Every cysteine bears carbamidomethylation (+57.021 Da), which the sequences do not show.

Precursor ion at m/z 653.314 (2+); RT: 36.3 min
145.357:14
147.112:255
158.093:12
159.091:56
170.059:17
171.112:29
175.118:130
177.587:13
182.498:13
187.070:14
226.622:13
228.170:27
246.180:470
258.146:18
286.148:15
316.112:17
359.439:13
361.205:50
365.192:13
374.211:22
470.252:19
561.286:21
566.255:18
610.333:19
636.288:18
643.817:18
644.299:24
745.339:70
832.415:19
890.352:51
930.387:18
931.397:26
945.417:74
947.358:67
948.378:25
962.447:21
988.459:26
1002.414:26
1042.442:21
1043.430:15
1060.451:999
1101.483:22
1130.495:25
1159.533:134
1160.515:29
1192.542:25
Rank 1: LGSSERDAEDVK (strong)
Molecular formula: C52H88N16O23
Calculated monoisotopic mass: 1304.6208 Da
Bond coverage: 8 of 11
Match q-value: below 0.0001
Protein match: Serine/threonine-protein kinase N1 (PKN1, Q16512)
Residues: 858-869
Protein's organism: Homo sapiens
Precursor neutral mass: 1304.613 Da
Residues the ladder does not order: S4-E5, R6-D7, A8-E9
Ions assigned: 147.11: y1+ +K; 246.18: y2+ +V; 361.21: y3+ +D; 561.29: y5+ +AE; 832.42: y7+ +RD; 1192.54: y11+; 171.11: b2+ +LG; 258.15: b3+ +S; 745.34: b7+; 945.42: b9+ +AE; 1060.45: b10+ +D; 1159.53: b11+ +V; 228.17: y2-H2O+; 1042.44: b10-H2O+; 1043.43: b10-NH3+; 187.07: int. DA; 286.15: int. ER; 316.11: int. DAE

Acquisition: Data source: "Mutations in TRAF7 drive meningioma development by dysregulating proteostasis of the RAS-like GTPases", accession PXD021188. Organism(s): Homo sapiens. Sample details: material: primary meningeal cells; extract: tryptic digest, total proteome. Digest: trypsin. Tandem mass spectra were obtained on Q Exactive HF.